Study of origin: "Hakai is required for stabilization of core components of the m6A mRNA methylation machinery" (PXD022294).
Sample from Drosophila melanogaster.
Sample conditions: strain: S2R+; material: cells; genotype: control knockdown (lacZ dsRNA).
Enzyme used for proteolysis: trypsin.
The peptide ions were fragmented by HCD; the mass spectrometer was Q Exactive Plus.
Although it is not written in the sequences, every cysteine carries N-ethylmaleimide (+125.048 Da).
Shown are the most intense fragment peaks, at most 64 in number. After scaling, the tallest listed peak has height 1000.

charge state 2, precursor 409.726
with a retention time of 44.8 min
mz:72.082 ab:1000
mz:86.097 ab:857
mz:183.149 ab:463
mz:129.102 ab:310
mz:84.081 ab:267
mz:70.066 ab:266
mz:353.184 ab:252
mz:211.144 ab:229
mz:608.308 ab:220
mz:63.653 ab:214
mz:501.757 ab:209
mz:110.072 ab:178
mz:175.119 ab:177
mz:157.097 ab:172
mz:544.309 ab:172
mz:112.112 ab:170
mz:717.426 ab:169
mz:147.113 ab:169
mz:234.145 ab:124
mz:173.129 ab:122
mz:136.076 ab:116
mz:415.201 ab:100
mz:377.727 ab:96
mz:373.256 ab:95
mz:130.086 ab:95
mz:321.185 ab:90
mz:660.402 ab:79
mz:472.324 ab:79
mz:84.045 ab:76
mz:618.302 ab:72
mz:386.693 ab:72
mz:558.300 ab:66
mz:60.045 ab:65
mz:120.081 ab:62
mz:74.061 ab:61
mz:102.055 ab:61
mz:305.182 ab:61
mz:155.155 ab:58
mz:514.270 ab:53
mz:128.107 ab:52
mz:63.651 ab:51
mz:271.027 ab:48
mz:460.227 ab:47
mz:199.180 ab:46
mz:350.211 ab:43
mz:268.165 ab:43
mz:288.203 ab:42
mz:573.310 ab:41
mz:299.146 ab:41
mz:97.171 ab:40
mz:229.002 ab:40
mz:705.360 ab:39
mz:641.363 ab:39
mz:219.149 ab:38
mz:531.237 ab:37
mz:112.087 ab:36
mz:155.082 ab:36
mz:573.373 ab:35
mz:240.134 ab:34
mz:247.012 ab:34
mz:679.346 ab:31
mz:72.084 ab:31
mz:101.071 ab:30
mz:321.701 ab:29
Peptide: (+26)-LAGM(ox)VASK
Est. probability: 85%
Modified residues: an acetaldehyde adduct on the N-terminus and oxidation on M4 | Monoisotopic mass: 817.4368 Da | Source protein: 26S proteasome non-ATPase regulatory subunit 1 (Rpn2, Q9V3P6) | Protein positions: 60-67 | Taxon: Drosophila melanogaster | Stretches of unproven order: none
Explained peaks:
m/z 147.113: y1
m/z 234.145: y2
m/z 305.182: y3
m/z 608.308: y6
m/z 679.346: y7
m/z 211.144: b2
m/z 268.165: b3
m/z 415.201: b4
m/z 514.270: b5
m/z 129.102: y1-H2O
m/z 130.086: y1-NH3
m/z 544.309: y6-CH4SO
m/z 112.112: a1
m/z 183.149: a2
m/z 377.727: precursor-CH4SO 2+
m/z 60.045: Imm-S
m/z 72.082: Imm-V
m/z 84.081: Imm-K-NH3
m/z 86.097: Imm-L/I